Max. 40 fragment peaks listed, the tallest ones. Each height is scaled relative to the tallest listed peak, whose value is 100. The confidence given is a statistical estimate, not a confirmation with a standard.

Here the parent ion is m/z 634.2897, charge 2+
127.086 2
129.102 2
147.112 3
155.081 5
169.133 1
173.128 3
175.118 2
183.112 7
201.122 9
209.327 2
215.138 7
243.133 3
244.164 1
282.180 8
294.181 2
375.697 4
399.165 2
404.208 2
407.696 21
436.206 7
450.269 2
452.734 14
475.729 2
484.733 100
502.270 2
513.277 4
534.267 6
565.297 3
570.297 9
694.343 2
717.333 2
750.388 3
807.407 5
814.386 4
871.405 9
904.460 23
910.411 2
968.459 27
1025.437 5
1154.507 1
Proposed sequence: IEDSEEN[Deamidated]GVFK
Certainty: 90%
Alternatives: none
Modifications: deamidation on N7
Chemical formula: C54H82N12O23
Theoretical neutral mass: 1266.5616 Da
Explained intensity: 10%
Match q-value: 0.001
Source protein: Integrin-binding sialoprotein (IBSP, P21815)
Location: 28-38
Stretches of unproven order: I1-E2, S4-E5, G8-V9
Peak labels: 129.10 [y1-H2O] | 147.11 [y1] | 215.14 [a2] | 243.13 [b2] | 294.18 [y2] | 450.27 [y4] | 565.30 [y5] | 694.34 [y6] | 910.41 [y8] | 1025.44 [y9]

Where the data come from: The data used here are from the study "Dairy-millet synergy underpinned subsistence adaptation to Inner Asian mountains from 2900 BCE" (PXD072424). Sample organism: Homo sapiens. Recorded for this sample: material: dental calculus; extract: EDTA demineralization, FASP tryptic digest. Protein cleavage by trypsin. For these measurements the instrument was Q Exactive HF.